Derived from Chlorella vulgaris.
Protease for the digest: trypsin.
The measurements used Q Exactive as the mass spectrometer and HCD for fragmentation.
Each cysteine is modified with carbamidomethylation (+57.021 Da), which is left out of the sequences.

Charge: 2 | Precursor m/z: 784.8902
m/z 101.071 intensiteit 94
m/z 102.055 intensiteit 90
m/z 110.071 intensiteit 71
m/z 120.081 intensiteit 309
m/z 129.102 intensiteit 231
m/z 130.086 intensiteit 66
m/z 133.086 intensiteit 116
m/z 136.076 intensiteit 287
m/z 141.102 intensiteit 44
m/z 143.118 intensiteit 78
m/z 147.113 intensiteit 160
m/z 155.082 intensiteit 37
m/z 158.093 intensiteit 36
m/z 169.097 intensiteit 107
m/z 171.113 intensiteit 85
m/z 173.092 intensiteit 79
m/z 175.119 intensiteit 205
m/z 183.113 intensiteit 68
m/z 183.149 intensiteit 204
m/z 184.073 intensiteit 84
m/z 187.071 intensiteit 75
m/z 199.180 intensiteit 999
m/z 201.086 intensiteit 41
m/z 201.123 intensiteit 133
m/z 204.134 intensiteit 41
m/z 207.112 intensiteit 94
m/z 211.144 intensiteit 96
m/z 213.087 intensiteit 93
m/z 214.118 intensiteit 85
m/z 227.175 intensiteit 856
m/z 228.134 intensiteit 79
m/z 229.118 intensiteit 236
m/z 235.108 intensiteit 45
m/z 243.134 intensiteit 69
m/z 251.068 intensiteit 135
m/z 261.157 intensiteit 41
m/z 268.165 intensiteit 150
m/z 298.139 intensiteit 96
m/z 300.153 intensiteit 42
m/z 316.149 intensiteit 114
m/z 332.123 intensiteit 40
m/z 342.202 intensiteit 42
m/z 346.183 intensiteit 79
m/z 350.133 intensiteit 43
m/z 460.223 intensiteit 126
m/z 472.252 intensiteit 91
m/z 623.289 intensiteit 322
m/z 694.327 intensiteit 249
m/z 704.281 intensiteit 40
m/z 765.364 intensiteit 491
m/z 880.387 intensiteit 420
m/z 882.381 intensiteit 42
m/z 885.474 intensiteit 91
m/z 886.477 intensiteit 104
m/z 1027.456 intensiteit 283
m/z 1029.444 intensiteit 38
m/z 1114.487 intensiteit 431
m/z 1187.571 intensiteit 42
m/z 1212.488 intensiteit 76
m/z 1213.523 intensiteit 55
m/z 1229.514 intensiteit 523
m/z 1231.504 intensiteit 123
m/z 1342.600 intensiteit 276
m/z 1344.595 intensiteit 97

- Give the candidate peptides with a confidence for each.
  LLIDSFDAAYNGNR
Posterior probability: 0.99

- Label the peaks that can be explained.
  a2 199.180
b2 227.175
y11 1229.514
y7 765.364
y10 1114.487
y8 880.387
y5 623.289
immonium F 120.081
immonium Y 136.076
y9 1027.456
y12 1342.600
y6 694.327
int ID 229.118
y1 175.119
int ID-CO 201.123
y4 460.223
int IDS 316.149
int IDS-H2O 298.139
int SF-CO 207.112
y3 346.183
y11-NH3 1212.488
int DA 187.071
int SF 235.108
int DSF 350.133
int LID 342.202
int DSF-H2O 332.123
y1-NH3 158.093

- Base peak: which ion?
  mz=199.180; ion=a2; description=the first 2 residues (LL), charge 1+, minus CO

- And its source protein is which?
  NodB homology domain-containing protein (D9Q98_009940, A0A9D4YSN3), residues 253 to 266.